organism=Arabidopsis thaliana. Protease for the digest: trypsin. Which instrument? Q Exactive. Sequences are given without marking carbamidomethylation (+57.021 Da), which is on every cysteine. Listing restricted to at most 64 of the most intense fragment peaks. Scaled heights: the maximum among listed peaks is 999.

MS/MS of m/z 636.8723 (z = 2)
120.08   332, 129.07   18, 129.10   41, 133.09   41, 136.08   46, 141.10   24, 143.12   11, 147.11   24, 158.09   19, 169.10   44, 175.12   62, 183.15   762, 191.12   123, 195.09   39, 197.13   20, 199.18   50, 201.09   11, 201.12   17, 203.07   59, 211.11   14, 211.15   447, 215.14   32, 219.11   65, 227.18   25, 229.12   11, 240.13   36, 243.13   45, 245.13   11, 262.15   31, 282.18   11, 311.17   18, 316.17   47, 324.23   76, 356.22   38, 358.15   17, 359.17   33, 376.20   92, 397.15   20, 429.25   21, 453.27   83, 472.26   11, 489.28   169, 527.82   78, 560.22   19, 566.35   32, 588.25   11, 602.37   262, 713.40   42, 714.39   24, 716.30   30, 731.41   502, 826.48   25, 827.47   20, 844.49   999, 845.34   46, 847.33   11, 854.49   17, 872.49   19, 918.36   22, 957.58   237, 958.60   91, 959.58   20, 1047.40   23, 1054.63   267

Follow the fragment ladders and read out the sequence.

The neutral mass is 1271.730 Da for the 2+ precursor at m/z 636.8723.

y-ion series, C-terminus onward, starting at 19.018 (water plus a proton):
y1 175.12: +156.10 = R
y2 262.15: +87.03 = S
y3 376.20: +114.05 = N
y4 489.28: +113.08 = L/I
y5 602.37: +113.09 = L/I
y6 731.41: +129.04 = E
y7 844.49: +113.08 = L/I
y8 957.58: +113.09 = L/I
y9 1054.63: +97.05 = P
Last y -> MH+ (whole peptide): 218.11 = tentatively A + F, order unknown

b ions in order from the N-terminus, measured from a proton (1.007):
b2 219.11: +218.10 = tentatively A + F, order unknown
b3 316.17: +97.06 = P
b4 429.25: +113.08 = L/I

Together the steps give {218.10}PLLELLNSR, with each open stretch written as its mass. Mass does not tell L from I, so L stands for either.

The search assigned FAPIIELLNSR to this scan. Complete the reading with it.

218.10: FA, 218.106 by calculation
Calculated mass 1271.724 Da; observed 1271.730 Da.

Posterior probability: 99%
Peak assignments: 844.49 (y(7)); 183.15 (int. PI-CO); 731.41 (y(6)); 211.15 (int. PI); 120.08 (immonium F); 1054.63 (y(9)); 602.37 (y(5)); 957.58 (y(8)); 489.28 (y(4)); 191.12 (a(2)); 376.20 (y(3)); 453.27 (int. PIIE); 527.82 (y(9)^2+); 324.23 (int. PII); 219.11 (b(2)); 175.12 (y(1)); 199.18 (int. II-CO); 316.17 (b(3)); 243.13 (int. IE); 169.10 (int. AP); 713.40 (y(6)-H2O); 356.22 (int. IIE); 359.17 (y(3)-NH3); 215.14 (int. IE-CO); 262.15 (y(2)); 826.48 (y(7)-H2O); 227.18 (int. II); 141.10 (int. AP-CO); 429.25 (b(4)); 827.47 (y(7)-NH3); 158.09 (y(1)-NH3); 472.26 (y(4)-NH3); 245.13 (y(2)-NH3); 282.18 (int. API)